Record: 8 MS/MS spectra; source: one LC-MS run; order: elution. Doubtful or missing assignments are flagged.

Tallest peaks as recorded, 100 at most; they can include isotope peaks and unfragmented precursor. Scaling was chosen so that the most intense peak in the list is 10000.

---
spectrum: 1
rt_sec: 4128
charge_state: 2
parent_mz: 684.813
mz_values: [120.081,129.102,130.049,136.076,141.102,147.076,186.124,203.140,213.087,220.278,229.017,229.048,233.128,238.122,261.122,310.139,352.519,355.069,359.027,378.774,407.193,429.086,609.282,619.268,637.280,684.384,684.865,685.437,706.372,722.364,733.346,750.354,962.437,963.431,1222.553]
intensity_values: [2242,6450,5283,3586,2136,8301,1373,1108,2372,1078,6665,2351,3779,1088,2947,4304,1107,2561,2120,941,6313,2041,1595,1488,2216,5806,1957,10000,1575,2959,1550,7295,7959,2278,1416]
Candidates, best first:
#1 K[Carbamidomethyl]GC[Carbamidomethyl]SFLPDPYQ | very weak, 30%
#2 [Carbamidomethyl]-KGC[Carbamidomethyl]SFLPDPYQ | very weak, 25%
Measured neutral mass: 1367.611 Da
What each peak is (first sequence): 120.081 immonium F | 130.049 y1-NH3 | 136.076 immonium Y | 147.076 y1 | 213.087 internal PD | 233.128 internal PY-CO | 261.122 internal PY | 310.139 y2 | 407.193 y3 | 609.282 a5 | 619.268 y5 | 637.280 b5 | 722.364 a6 | 750.354 b6 | 962.437 b8 | 1222.553 b10

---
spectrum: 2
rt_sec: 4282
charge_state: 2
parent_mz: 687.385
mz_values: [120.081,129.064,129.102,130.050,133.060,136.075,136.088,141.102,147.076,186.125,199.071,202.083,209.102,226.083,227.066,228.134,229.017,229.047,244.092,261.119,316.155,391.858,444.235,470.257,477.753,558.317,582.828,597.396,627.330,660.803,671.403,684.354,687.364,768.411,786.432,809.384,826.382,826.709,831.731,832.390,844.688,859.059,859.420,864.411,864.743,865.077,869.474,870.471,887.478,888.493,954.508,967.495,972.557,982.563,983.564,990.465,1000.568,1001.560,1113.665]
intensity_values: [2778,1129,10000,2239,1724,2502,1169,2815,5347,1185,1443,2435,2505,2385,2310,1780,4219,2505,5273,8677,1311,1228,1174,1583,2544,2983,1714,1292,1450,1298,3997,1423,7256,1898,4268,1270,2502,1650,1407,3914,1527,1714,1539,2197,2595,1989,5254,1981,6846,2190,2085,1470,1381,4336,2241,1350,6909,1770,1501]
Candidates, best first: no reliable match
Measured neutral mass: 1372.755 Da

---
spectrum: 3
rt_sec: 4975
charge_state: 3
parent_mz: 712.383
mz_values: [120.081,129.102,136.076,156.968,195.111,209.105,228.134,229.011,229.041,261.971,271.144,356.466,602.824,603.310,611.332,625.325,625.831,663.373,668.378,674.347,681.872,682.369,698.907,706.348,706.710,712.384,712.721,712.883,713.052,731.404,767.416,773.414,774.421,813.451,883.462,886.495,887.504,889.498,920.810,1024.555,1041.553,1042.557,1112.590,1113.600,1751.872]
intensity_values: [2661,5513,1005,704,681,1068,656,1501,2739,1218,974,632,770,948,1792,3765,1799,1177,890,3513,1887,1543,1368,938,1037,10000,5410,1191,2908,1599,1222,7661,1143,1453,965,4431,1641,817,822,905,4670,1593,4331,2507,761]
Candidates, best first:
#1 RILTEAEIDAHLVALAERD | strong, 90%
Modified residues: none; Elemental formula: C92H155N27O31; Calculated mass: 2134.1382 Da; Measured neutral mass: 2134.127 Da; Cleavage: one end was not made by the enzyme; Residues the ladder does not order: R1-E7, I8-D9, L15-D19
What each peak is: 209.105 internal AH | 603.310 y5 | 625.325 b11^2 | 625.831 b11^2 iso1 | 674.347 y6 | 681.872 b12^2 | 682.369 b12^2 iso1 | 706.710 p-NH3^3 | 712.384 p^3 | 712.721 p^3 iso1 | 713.052 p^3 iso2 | 731.404 b13^2 | 773.414 y7 | 774.421 y7 iso1 | 813.451 b7 | 886.495 y8 | 887.504 y8 iso1 | 1041.553 b9 | 1042.557 b9 iso1 | 1112.590 b10 | 1113.600 b10 iso1

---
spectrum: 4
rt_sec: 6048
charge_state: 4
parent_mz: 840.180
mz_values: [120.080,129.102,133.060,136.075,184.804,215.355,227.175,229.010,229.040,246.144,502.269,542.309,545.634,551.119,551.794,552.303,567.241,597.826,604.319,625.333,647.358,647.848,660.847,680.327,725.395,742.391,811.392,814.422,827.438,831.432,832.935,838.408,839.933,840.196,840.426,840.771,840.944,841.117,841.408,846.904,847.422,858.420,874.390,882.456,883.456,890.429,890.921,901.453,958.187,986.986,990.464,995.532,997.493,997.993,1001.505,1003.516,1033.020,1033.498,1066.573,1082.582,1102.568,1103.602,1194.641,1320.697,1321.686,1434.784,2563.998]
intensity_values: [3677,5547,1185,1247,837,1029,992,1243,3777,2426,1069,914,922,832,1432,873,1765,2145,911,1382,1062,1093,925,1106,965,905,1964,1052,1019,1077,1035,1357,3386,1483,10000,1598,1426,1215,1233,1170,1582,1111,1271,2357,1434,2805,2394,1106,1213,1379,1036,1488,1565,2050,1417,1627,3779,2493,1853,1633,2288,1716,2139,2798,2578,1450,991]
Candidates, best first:
#1 KPVTTPEEIAQVATISAN[Deamidated]GDKEIGNIISDAM[Oxidation]K | moderate, 65%
#2 KPVTTPEEIAQVATISANGDKEIGN[Deamidated]IISDAM[Oxidation]K | very weak, 15%
Measured neutral mass: 3356.691 Da
What each peak is (first sequence): 129.102 y1-H2O | 567.241 y5 | 597.826 b11^2 | 647.358 b12^2 | 680.327 y6 | 811.392 y15^2 | 838.408 y16-NH3^2 | 846.904 y16^2 | 882.456 b8 | 883.456 b8 iso1 | 890.429 y17^2 | 995.532 b9 | 997.493 y19^2 | 997.993 y19^2 iso1 | 1003.516 b20-H2O^2 | 1033.020 y20^2 | 1066.573 b10 | 1194.641 b11

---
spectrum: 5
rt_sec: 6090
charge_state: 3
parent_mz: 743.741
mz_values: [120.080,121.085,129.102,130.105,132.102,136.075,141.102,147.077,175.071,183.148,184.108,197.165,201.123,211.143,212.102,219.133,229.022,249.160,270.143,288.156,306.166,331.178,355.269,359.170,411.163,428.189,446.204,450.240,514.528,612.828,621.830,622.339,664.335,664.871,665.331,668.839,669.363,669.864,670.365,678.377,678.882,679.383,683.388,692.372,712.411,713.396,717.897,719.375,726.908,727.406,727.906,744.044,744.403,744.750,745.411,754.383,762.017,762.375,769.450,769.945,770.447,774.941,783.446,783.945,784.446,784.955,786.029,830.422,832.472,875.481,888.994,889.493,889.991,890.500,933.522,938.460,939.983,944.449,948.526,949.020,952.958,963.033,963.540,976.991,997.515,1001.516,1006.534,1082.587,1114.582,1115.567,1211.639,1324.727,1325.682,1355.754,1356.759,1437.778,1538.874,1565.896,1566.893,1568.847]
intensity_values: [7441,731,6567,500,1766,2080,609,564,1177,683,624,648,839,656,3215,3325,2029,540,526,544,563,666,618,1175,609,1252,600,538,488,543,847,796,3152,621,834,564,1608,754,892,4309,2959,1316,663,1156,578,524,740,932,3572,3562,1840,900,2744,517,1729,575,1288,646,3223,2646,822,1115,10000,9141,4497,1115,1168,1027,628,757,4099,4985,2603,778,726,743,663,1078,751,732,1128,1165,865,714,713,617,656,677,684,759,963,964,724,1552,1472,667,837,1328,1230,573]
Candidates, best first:
#1 KLLEGEESRISLPLPNFSSL | strong, 90%
Modified residues: none; Elemental formula: C100H165N25O32; Calculated mass: 2228.2052 Da; Measured neutral mass: 2228.201 Da; Cleavage: one end was not made by the enzyme; Residues the ladder does not order: K1-L3, E4-S11, P15-N16
What each peak is: 120.080 immonium F | 121.085 immonium F iso1 | 132.102 y1 | 147.077 internal SS-CO | 175.071 internal SS | 183.148 internal LP-CO | 184.108 internal PN-CO | 201.123 y2-H2O | 211.143 internal LP | 212.102 internal PN | 219.133 y2 | 288.156 y3-H2O | 306.166 y3 | 355.269 b3 | 359.170 internal PNF | 446.204 internal PNFS | 612.828 b11-H2O^2 | 621.830 b11^2 | 664.335 y6 | 669.363 b12-H2O^2 | 669.864 b12-H2O^2 iso1 | 670.365 b12-H2O^2 iso2 | 678.377 b12^2 | 678.882 b12^2 iso1 | 679.383 b12^2 iso2 | 717.897 b13-H2O^2 | 726.908 b13^2 | 727.406 b13^2 iso1 | 727.906 b13^2 iso2 | 774.941 b14-NH3^2 | 783.446 b14^2 | 783.945 b14^2 iso1 | 784.446 b14^2 iso2 | 888.994 b16^2 | 889.493 b16^2 iso1 | 889.991 b16^2 iso2 | 890.500 b16^2 iso3 | 997.515 b18-NH3^2 | 1355.754 b12 | 1356.759 b12 iso1 | 1565.896 b14 | 1566.893 b14 iso1

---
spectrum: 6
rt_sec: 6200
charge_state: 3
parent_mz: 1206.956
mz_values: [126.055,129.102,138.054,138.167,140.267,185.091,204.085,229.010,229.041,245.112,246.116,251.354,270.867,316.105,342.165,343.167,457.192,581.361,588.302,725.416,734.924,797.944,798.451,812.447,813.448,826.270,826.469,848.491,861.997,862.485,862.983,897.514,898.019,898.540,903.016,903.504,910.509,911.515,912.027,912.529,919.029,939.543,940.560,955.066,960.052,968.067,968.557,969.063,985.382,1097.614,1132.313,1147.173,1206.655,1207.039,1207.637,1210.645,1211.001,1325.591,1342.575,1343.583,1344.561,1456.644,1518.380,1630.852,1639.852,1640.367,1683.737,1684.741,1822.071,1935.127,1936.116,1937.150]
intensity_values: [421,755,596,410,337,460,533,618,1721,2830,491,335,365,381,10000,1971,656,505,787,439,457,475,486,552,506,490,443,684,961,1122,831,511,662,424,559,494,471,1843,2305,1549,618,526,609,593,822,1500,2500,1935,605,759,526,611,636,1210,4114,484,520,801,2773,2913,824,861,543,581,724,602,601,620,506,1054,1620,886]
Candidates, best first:
#1 KPLLESGTLGTKGNVQVVIPFLTESYSSSQDPPE at M+1 | strong, 90%
Modified residues: none; Elemental formula: C161H257N39O55; Calculated mass: 3616.8512 Da; Measured neutral mass: 3617.846 Da (M+1 peak); Residues the ladder does not order: K1-E5, S6-G7, G10-T11, K12-Q16, P20-Q30, P33-E34
What each peak is: 245.112 y2 | 246.116 y2 iso1 | 342.165 y3 | 343.167 y3 iso1 | 457.192 y4 | 581.361 b5 | 588.302 internal PFLTE | 725.416 b7 | 812.447 b16^2 | 826.469 b8 | 861.997 b17^2 | 903.016 b18-NH3^2 | 911.515 b18^2 | 939.543 b9 | 968.067 b19^2 | 1097.614 b11 | 1683.737 y15 | 1684.741 y15 iso1 | 1822.071 b18 | 1935.127 b19 | 1936.116 b19 iso1

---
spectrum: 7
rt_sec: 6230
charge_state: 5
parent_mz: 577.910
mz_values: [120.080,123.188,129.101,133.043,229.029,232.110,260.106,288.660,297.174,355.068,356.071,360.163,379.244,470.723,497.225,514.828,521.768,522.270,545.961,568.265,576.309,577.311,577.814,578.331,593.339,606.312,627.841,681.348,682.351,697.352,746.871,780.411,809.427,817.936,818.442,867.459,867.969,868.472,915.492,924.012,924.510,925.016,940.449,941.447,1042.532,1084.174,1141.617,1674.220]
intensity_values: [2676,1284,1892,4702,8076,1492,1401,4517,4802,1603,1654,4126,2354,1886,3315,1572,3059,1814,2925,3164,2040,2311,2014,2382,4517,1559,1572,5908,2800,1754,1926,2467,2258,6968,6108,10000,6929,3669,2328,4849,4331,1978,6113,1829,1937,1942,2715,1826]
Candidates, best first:
#1 KLHVDPENFRLLGN[Deamidated]VLVC[Carbamidomethyl]VLAHHFG | weak, 45%
#2 KLHVDPEN[Deamidated]FRLLGNVLVC[Carbamidomethyl]VLAHHFG | weak, 40%
Measured neutral mass: 2884.514 Da
What each peak is (first sequence): 120.080 immonium F | 133.043 immonium C(cam) | 232.110 internal VC[Carbamidomethyl]-CO | 260.106 internal VC[Carbamidomethyl] | 288.660 b5-NH3^2 | 297.174 b5^2 | 360.163 y3 | 379.244 b3 | 470.723 y8^2 | 497.225 y4 | 568.265 y5 | 576.309 b5-NH3 | 593.339 b5 | 681.348 y6 | 682.351 y6 iso1 | 780.411 y7 | 809.427 b14-NH3^2 | 817.936 b14^2 | 818.442 b14^2 iso1 | 867.459 b15^2 | 867.969 b15^2 iso1 | 868.472 b15^2 iso2 | 915.492 b16-NH3^2 | 924.012 b16^2 | 924.510 b16^2 iso1 | 925.016 b16^2 iso2 | 940.449 y8 | 941.447 y8 iso1

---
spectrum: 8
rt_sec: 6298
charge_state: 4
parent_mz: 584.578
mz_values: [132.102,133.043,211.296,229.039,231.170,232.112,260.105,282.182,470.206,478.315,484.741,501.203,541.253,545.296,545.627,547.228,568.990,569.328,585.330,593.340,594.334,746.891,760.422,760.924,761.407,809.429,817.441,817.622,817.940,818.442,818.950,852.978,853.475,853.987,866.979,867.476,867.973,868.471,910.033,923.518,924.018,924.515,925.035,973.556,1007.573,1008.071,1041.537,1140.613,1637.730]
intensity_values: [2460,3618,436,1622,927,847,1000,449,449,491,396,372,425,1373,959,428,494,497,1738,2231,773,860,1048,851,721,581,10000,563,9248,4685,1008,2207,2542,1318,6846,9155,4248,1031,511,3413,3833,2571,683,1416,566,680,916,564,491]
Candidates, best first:
#1 KLHVDPENFRLLGNVLVC[Carbamidomethyl]VL | strong, 90%
Modified residues: carbamidomethylation on C18; Elemental formula: C106H175N29O28S; Calculated mass: 2334.2882 Da; Measured neutral mass: 2334.283 Da; Cleavage: one end was not made by the enzyme; Residues the ladder does not order: K1-V4, P6-G13, V17-C18
What each peak is: 132.102 y1 | 133.043 immonium C(cam) | 231.170 y2 | 232.112 internal VC[Carbamidomethyl]-CO | 260.105 internal VC[Carbamidomethyl] | 478.315 b4 | 545.296 b14^3 | 545.627 b14^3 iso1 | 593.340 b5 | 760.422 b13^2 | 760.924 b13^2 iso1 | 817.441 b14^2 | 817.940 b14^2 iso1 | 818.442 b14^2 iso2 | 818.950 b14^2 iso3 | 866.979 b15^2 | 867.476 b15^2 iso1 | 867.973 b15^2 iso2 | 868.471 b15^2 iso3 | 923.518 b16^2 | 924.018 b16^2 iso1 | 924.515 b16^2 iso2

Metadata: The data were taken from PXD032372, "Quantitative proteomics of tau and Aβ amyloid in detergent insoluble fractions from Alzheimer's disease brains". The biological material was derived from Homo sapiens. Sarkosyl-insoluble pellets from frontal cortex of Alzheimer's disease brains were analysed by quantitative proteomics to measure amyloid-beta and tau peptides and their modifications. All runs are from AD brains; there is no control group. Sample conditions: material: frontal cortex; clinical group: Alzheimer's disease. The proteins were cleaved with Lys-N. MS/MS on Orbitrap Eclipse, fragmentation by HCD.